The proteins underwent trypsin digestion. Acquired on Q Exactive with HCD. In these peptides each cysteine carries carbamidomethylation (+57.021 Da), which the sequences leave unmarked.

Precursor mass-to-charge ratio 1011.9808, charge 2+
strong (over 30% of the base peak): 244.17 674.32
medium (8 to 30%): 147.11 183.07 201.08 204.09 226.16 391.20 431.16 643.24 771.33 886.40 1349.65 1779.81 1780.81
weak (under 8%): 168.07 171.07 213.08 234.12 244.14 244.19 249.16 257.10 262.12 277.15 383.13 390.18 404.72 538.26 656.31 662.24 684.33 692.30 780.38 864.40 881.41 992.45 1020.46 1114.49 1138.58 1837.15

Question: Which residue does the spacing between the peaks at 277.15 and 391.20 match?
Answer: They sit 114.05 apart, and that matches asparagine (N) (residue mass 114.04).

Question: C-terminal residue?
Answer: Lysine (K).

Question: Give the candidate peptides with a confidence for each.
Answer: LYNFQNTQKPDPSMDPK
Reliability: near certain

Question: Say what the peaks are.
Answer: 147.11 = y1; 226.16 = y2-H2O; 234.12 = NF-CO internal; 244.17 = y2; 249.16 = a2; 262.12 = NF internal; 277.15 = b2; 390.18 = NFQ internal; 391.20 = b3; 431.16 = DPSM internal; 538.26 = b4; 643.24 = PDPSMD internal; 656.31 = y6-H2O; 674.32 = y6; 771.33 = y7-H2O; 780.38 = b6; 864.40 = b7-NH3; 881.41 = b7; 886.40 = y8; 992.45 = b8-NH3; 1349.65 = b11; 1779.81 = b15; 1780.81 = b15 M+1

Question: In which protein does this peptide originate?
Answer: Peroxidase 60 (PER60, Q9FMR0, Arabidopsis thaliana), residues 205 to 221; number of other genes with the same peptide: 3.